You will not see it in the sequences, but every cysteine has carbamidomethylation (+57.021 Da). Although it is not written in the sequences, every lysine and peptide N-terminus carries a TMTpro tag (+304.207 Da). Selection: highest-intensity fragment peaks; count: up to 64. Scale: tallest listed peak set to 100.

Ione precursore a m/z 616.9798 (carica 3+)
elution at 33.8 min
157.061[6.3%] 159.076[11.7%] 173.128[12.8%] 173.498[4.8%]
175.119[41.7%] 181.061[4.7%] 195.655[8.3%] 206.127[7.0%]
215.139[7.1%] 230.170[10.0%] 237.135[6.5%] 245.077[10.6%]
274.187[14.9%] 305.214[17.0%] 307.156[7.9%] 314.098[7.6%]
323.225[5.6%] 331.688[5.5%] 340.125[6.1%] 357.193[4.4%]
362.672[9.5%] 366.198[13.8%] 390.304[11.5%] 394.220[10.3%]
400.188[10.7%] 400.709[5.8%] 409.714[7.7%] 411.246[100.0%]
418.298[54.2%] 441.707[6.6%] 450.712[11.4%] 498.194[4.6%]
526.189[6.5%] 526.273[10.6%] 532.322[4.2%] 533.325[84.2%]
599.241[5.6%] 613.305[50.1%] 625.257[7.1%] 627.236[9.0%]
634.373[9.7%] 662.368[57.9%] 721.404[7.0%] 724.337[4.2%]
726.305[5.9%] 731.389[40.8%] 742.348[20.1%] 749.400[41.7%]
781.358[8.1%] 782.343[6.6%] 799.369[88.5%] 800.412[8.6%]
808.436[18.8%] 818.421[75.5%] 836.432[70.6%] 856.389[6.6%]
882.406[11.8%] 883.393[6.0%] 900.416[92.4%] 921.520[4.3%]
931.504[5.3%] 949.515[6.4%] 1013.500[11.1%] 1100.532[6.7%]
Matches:
1. IDESSLTGESDHVR (prob. 99%)
Modifications: only the fixed ones
Precursor mass error: -0.5 ppm
Share of listed intensity explained: 87%
Bond coverage: 13 of 13
Protein match: Plasma membrane calcium-transporting ATPase 3 (Atp2b3, Q64568)
Residues the ladder does not order: none
Assignments: y3 = 411.25, y8 = 900.42, y7 = 799.37, b2 = 533.33, b5-H2O = 818.42, b5 = 836.43, b3 = 662.37, b1 = 418.30, y5 = 613.31, b4 = 749.40, y1 = 175.12, b4-H2O = 731.39, y6 = 742.35, a5 = 808.44, whole tag = 305.21, y2 = 274.19, y8-H2O = 882.41, int. TG = 159.08, a1 = 390.30, y8++ = 450.71, y9 = 1013.50, y7++ = 400.19, y4 = 526.27, int. DE = 245.08, y3-NH3 = 394.22, a3 = 634.37, y6-H2O++ = 362.67, y7-H2O = 781.36, y5++ = 307.16, int. LT = 215.14, y3++ = 206.13, a4 = 721.40, y10 = 1100.53, y8-H2O++ = 441.71, y7-NH3 = 782.34, int. HV = 237.14, b6 = 949.52, int. SDH = 340.13, y8-NH3 = 883.39, b6-H2O = 931.50, a6 = 921.52, y6-H2O = 724.34

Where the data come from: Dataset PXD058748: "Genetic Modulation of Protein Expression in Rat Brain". The sample was sourced from Rattus norvegicus. The protease used was trypsin. Spectra were acquired by HCD fragmentation; the instrument was Orbitrap Fusion.